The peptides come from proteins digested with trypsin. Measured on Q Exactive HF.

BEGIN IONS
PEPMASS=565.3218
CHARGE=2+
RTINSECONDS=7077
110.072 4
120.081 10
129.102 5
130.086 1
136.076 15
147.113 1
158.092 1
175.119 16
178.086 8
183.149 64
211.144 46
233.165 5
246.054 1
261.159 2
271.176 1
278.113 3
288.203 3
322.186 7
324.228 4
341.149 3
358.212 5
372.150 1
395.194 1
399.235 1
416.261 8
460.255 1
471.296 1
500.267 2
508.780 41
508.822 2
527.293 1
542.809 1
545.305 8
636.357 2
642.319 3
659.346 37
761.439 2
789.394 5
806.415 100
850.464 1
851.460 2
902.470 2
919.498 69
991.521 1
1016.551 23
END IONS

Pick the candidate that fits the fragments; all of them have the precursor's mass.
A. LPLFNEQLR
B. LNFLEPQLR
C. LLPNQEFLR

A
Count of matched b and y ions: 13 for A, 5 for B and 6 for C.

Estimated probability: 99%
Assignments: 120.08 [imm. F], 158.09 [y1-NH3], 175.12 [y1], 183.15 [a2], 211.14 [b2], 233.17 [int. LF-CO], 261.16 [int. LF], 271.18 [y2-NH3], 288.20 [y2], 324.23 [b3], 358.21 [int. PLF], 372.15 [int. NEQ], 395.19 [y6-NH3^2], 399.24 [y3-NH3], 416.26 [y3], 460.26 [y7^2], 471.30 [b4], 500.27 [y8-NH3^2], 508.78 [y8^2], 527.29 [y4-H2O], 545.31 [y4], 642.32 [y5-NH3], 659.35 [y5], 789.39 [y6-NH3], 806.42 [y6], 902.47 [y7-NH3], 919.50 [y7], 1016.55 [y8]